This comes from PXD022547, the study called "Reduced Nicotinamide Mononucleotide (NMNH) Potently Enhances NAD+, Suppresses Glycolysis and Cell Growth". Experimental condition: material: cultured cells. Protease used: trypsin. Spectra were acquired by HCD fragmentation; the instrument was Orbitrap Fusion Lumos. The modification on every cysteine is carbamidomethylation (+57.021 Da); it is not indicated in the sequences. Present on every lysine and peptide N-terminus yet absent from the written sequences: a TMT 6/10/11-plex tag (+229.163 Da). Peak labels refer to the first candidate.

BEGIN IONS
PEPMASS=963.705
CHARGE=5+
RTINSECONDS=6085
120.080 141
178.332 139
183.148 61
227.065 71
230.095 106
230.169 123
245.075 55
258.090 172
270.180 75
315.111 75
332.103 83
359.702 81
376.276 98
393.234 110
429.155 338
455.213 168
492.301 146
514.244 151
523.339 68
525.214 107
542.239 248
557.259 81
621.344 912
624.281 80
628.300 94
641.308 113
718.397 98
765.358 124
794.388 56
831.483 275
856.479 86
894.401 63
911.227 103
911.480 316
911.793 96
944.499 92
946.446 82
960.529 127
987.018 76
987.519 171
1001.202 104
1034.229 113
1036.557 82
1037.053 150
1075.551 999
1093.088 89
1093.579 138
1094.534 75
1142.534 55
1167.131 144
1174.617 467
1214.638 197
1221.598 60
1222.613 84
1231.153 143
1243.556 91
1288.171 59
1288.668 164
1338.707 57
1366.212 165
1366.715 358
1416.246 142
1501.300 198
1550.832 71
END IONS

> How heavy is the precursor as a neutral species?
4813.489 Da, from (m/z − 1.00728) × 5.

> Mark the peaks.
- immonium F, 120.080
- int ED-H2O, 227.065
- int PC-CO, 230.095
- cleaved tag, 230.169
- int ED, 245.075
- int PC, 258.090
- int IVG, 270.180
- int PCG, 315.111
- int CGN, 332.103
- b1, 393.234
- int PCGN, 429.155
- int PIED, 455.213
- b2, 492.301
- int PCGNI, 542.239
- y4, 557.259
- b3, 621.344
- y5, 628.300
- int PCGNIV, 641.308
- b4, 718.397
- y6, 765.358
- b5, 831.483
- y7, 894.401
- b6, 960.529
- y15++, 987.018
- y15++ iso1, 987.519
- y16++, 1036.557
- y16++ iso1, 1037.053
- b7, 1075.551
- y17++, 1093.088
- y9, 1142.534
- b8, 1174.617
- y10, 1243.556
- y20++, 1288.171
- y20++ iso1, 1288.668
- y22++, 1366.212
- y22++ iso1, 1366.715

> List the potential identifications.
1) YVEPIEDVPCGNIVGLVGVDQFLVKTGTITTFEHAHNMR	0.99

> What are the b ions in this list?
b1, b2, b3, b4, b5, b6, b7 and b8.

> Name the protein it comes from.
Elongation factor 2 (EEF2, P13639), residues 457 to 495.

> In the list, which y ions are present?
y4, y5, y6, y7, y9, y10, y15, y16, y17, y20 and y22.

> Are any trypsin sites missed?
1 skipped, after K25.